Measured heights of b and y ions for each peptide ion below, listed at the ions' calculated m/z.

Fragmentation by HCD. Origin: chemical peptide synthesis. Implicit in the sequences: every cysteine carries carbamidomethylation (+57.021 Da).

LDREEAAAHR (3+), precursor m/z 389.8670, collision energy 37
	(175.119,1.000) y1
	(454.252,0.523) y4
	(643.305,0.467) b5
	(383.215,0.404) y3
	(312.178,0.365) y2
	(527.755,0.358) y9^2
	(156.593,0.251) y2^2
	(525.289,0.236) y5
	(470.241,0.219) y8^2
	(714.342,0.217) b6
	(192.111,0.100) y3^2
	(783.374,0.076) y7
	(785.379,0.070) b7

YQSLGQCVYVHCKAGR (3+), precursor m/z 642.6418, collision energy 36
	(728.362,1.000) y6
	(990.494,0.885) y8
	(717.840,0.611) y12^2
	(292.129,0.578) b2
	(827.430,0.514) y7
	(591.303,0.511) y5
	(817.898,0.444) y14^2
	(625.300,0.374) y10^2
	(1249.593,0.360) y10
	(1089.562,0.291) y9
	(431.272,0.218) y4
	(774.382,0.196) y13^2
	(303.178,0.180) y3
	(379.161,0.175) b3
	(364.685,0.168) y6^2
	(175.119,0.161) y1
	(495.751,0.161) y8^2
	(232.140,0.131) y2
	(689.329,0.058) y11^2
	(1434.673,0.052) y12
	(545.285,0.038) y9^2
	(414.219,0.034) y7^2

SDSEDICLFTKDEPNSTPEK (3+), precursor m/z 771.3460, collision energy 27
	(772.384,1.000) y7
	(1055.486,0.863) y18^2
	(947.449,0.735) y16^2
	(833.393,0.661) y14^2
	(203.066,0.479) b2
	(889.935,0.324) y15^2
	(1011.970,0.304) y17^2
	(373.208,0.269) y3
	(696.836,0.194) y12^2
	(753.378,0.188) y13^2
	(386.695,0.174) y7^2
	(290.098,0.149) b3
	(623.302,0.112) y11^2
	(1016.453,0.106) y9
	(534.168,0.102) b5
	(1112.999,0.075) y19^2
	(1245.596,0.069) y11
	(572.778,0.068) y10^2
	(901.426,0.064) y8
	(1392.664,0.061) y12
	(147.113,0.050) y1
	(647.252,0.050) b6
	(675.331,0.041) y6
	(419.141,0.038) b4
	(1144.548,0.036) y10
	(561.288,0.030) y5
	(706.306,0.022) b12^2
	(276.155,0.011) y2

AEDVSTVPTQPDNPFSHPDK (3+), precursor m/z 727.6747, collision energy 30
	(740.347,1.000) y13^2
	(316.114,0.998) b3
	(1153.527,0.541) y10
	(201.087,0.456) b2
	(359.193,0.302) y3
	(1479.686,0.239) y13
	(789.881,0.153) y14^2
	(827.405,0.146) y7
	(415.182,0.145) b4
	(577.267,0.116) y10^2
	(941.448,0.107) y8
	(883.921,0.084) y16^2
	(147.113,0.063) y1
	(496.251,0.055) y4
	(583.283,0.054) y5
	(641.297,0.048) y11^2
	(603.262,0.040) b6
	(691.820,0.040) y12^2
	(262.140,0.034) y2
	(990.969,0.034) y18^2
	(730.352,0.032) y6
	(1382.634,0.032) y12
	(840.405,0.031) y15^2
	(702.330,0.026) b7
	(471.227,0.026) y8^2
	(1056.474,0.026) y9
	(414.206,0.025) y7^2
	(1281.586,0.025) y11

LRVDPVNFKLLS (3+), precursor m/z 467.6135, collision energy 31
	(581.341,1.000) b5
	(484.288,0.948) b4
	(721.424,0.163) y6
	(680.409,0.139) b6
	(106.050,0.114) y1
	(242.648,0.113) b4^2
	(591.853,0.111) b10^2
	(291.174,0.105) b5^2
	(460.313,0.088) y4
	(794.452,0.075) b7
	(607.381,0.071) y5
	(941.520,0.060) b8
	(270.192,0.043) b2
	(369.261,0.036) b3
	(648.395,0.021) b11^2
	(1069.615,0.018) b9
	(219.134,0.015) y2
	(340.708,0.010) b6^2
	(471.264,0.009) b8^2
	(397.730,0.009) b7^2
	(535.311,0.006) b9^2
	(304.194,0.005) y5^2
	(459.276,0.004) y8^2
	(332.218,0.004) y3

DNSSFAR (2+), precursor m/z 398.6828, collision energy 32
	(175.119,1.000) y1
	(567.289,0.749) y5
	(393.224,0.614) y3
	(480.257,0.423) y4
	(246.156,0.301) y2
	(230.077,0.249) b2

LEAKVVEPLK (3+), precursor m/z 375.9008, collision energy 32
	(357.250,1.000) y3
	(147.113,0.502) y1
	(684.429,0.293) y6
	(585.361,0.230) y5
	(260.197,0.207) y2
	(243.134,0.146) b2
	(486.292,0.108) y4
	(406.766,0.082) y7^2
	(442.284,0.052) y8^2
	(541.334,0.051) b5
	(812.524,0.048) y7
	(179.128,0.040) y3^2
	(506.806,0.031) y9^2
	(314.171,0.028) b3
	(640.403,0.020) b6
	(769.445,0.019) b7
	(866.498,0.004) b8

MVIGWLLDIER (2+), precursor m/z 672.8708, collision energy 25
	(1001.541,1.000) y8
	(1114.625,0.940) y9
	(231.116,0.842) b2
	(758.441,0.628) y6
	(645.357,0.500) y5
	(557.816,0.397) y9^2
	(532.273,0.293) y4
	(944.520,0.280) y7
	(344.200,0.258) b3
	(587.301,0.139) b5
	(700.385,0.112) b6
	(472.764,0.109) y7^2
	(401.222,0.098) b4
	(175.119,0.083) y1
	(417.246,0.079) y3
	(304.162,0.055) y2
	(813.469,0.051) b7

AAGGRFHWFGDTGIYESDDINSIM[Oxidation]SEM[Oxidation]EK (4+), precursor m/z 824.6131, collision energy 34
	(680.813,1.000) b13^2
	(737.355,0.593) b14^2
	(1041.951,0.480) b19^2
	(697.353,0.446) b7
	(786.301,0.443) y6
	(722.303,0.400) y12^2
	(883.408,0.377) b16^2
	(883.432,0.377) b8
	(639.265,0.324) y5
	(818.886,0.278) b15^2
	(601.778,0.212) b11^2
	(423.191,0.187) y3
	(1030.501,0.186) b9
	(1100.460,0.186) y9
	(986.417,0.175) y8
	(652.302,0.135) b12^2
	(1202.549,0.133) b11
	(899.385,0.129) y7
	(515.754,0.124) b9^2
	(147.113,0.118) y1
	(442.220,0.117) b8^2
	(552.233,0.099) y4
	(276.155,0.069) y2
	(1360.618,0.068) b13
	(544.265,0.066) b10^2
	(1087.522,0.062) b10
	(413.226,0.061) b5
	(968.414,0.051) y16^2
	(212.099,0.050) y3^2
	(1098.493,0.049) b20^2
	(560.294,0.049) b6
	(349.180,0.040) b7^2
	(393.654,0.039) y6^2
	(143.081,0.025) b2

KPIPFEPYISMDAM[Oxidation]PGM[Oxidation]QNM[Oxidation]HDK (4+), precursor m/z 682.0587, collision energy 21
	(820.812,1.000) y14^2
	(711.776,0.379) y12^2
	(671.944,0.368) y17^3
	(972.519,0.341) b8
	(543.305,0.292) b9^2
	(712.403,0.284) b6
	(777.296,0.244) y13^2
	(877.354,0.242) y15^2
	(486.763,0.162) b8^2
	(547.544,0.143) y14^3
	(405.231,0.137) b7^2
	(545.226,0.121) y9^2
	(339.239,0.118) b3
	(585.239,0.116) y15^3
	(586.821,0.115) b10^2
	(654.263,0.101) y11^2
	(1085.603,0.077) b9
	(618.744,0.062) y10^2
	(583.360,0.056) b5
	(518.533,0.055) y13^3
	(1089.445,0.054) y9
	(1007.412,0.053) y17^2
	(958.886,0.045) y16^2
	(796.332,0.031) y20^3
	(356.705,0.031) b6^2
	(652.341,0.030) b11^2
	(709.855,0.030) b12^2
	(1172.635,0.026) b10
	(546.234,0.024) y4
	(809.456,0.022) b7
	(226.155,0.020) b2
	(436.292,0.014) b4
	(147.113,0.014) y1
	(262.140,0.007) y2
	(399.199,0.006) y3

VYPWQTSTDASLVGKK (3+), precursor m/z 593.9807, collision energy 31
	(759.402,1.000) y14^2
	(147.113,0.601) y1
	(1106.605,0.384) y11
	(1234.664,0.342) y12
	(431.298,0.337) y4
	(263.139,0.306) b2
	(332.229,0.286) y3
	(710.875,0.267) y13^2
	(631.414,0.211) y6
	(1005.557,0.190) y10
	(918.525,0.176) y9
	(275.208,0.154) y2
	(617.836,0.111) y12^2
	(544.382,0.097) y5
	(840.933,0.065) y15^2
	(553.806,0.059) y11^2
	(316.211,0.054) y6^2
	(351.729,0.040) y7^2

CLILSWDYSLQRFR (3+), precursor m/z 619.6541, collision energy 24
	(792.420,1.000) y12^2
	(735.878,0.741) y11^2
	(679.336,0.385) y10^2
	(274.122,0.270) b2
	(387.206,0.164) b3
	(635.820,0.095) y9^2
	(485.267,0.068) y7^2
	(848.962,0.063) y13^2
	(500.290,0.017) b4
	(542.780,0.016) y8^2
	(587.322,0.007) b5
	(360.219,0.004) y5^2

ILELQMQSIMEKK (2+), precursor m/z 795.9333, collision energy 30
	(356.218,1.000) b3
	(227.175,0.990) b2
	(994.506,0.869) y8
	(1122.565,0.749) y9
	(1235.649,0.595) y10
	(1364.691,0.585) y11
	(739.391,0.536) y12^2
	(682.849,0.496) y11^2
	(863.466,0.438) y7
	(618.328,0.402) y10^2
	(735.407,0.330) y6
	(147.113,0.278) y1
	(275.208,0.275) y2
	(535.291,0.274) y4
	(404.250,0.182) y3
	(469.302,0.152) b4
	(561.786,0.121) y9^2
	(597.361,0.110) b5
	(648.375,0.057) y5
	(728.401,0.055) b6
	(1477.775,0.039) y12
	(1056.576,0.036) b9
	(856.460,0.034) b7